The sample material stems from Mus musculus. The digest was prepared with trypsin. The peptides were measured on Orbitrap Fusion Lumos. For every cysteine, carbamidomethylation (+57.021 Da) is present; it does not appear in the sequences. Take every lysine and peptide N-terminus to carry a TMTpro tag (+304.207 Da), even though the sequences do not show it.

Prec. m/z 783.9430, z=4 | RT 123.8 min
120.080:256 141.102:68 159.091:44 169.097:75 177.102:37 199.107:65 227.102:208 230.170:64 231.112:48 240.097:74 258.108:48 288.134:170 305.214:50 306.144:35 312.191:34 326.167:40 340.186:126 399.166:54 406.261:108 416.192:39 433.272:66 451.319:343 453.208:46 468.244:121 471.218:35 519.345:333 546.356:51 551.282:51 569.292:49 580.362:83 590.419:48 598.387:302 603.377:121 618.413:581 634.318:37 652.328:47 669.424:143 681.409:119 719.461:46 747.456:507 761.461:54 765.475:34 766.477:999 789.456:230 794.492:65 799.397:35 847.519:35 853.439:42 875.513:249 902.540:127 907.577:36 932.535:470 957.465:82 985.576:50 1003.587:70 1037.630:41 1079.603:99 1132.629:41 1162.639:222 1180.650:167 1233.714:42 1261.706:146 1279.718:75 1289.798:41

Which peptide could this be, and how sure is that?
QIGWLTEQLPSGGTAPTLALLTEK
Certainty: 90%
Close rivals: nothing close

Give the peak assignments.
159.091  imm(W)
305.214  intact tag
433.272  b1
451.319  y1
546.356  b2
580.362  y2
603.377  b3
681.409  y3
761.461  a4
789.456  b4
794.492  y4
902.540  b5
907.577  y5
985.576  b6-H2O
1003.587  b6
1132.629  b7
1289.798  y9